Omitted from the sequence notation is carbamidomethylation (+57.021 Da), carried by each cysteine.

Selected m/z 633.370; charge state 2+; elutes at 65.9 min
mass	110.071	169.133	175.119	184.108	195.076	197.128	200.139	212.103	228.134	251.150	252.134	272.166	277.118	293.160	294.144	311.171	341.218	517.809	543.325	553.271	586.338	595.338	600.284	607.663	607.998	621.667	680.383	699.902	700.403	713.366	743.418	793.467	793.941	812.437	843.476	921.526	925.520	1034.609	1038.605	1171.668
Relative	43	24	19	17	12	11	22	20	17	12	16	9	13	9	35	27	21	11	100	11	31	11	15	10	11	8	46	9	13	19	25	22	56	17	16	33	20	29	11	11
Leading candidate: NLLLVLHSSNR, probability 0.99
Modified residues: none
Molecular formula: C55H96N18O16
Bonds covered: 6 of 10
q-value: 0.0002
Protein: Pattern-formation protein/guanine nucleotide exchange factor (A0A0F7SK31)
Position in protein: 1457-1467
Observed mass: 1264.725 Da
Peaks accounted for:
- 175.119: y1
- 600.284: y5
- 713.366: y6
- 812.437: y7
- 925.520: y8
- 1038.605: y9
- 228.134: b2
- 341.218: b3
- 200.139: a2
- 110.071: Imm-H
Apparently also in the isolation window: NPVTSNLHLQIHPSAIR, charge 3, m/z 633.02; its peaks: b2 212.103, b3 311.171, y5 543.325, y6 680.383, y7 793.467, y8 921.526, y9 1034.609, y10 1171.668

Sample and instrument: Taxonomy: Phaffia rhodozyma. Conditions of this sample: strain: CBS 6938; genotype: wild type; material: cells; time: 12 h culture; extract: K-ε-GG ubiquitin remnant peptide enrichment. Enzymatic digestion was performed using trypsin. Data were collected with HCD fragmentation on Q Exactive HF-X.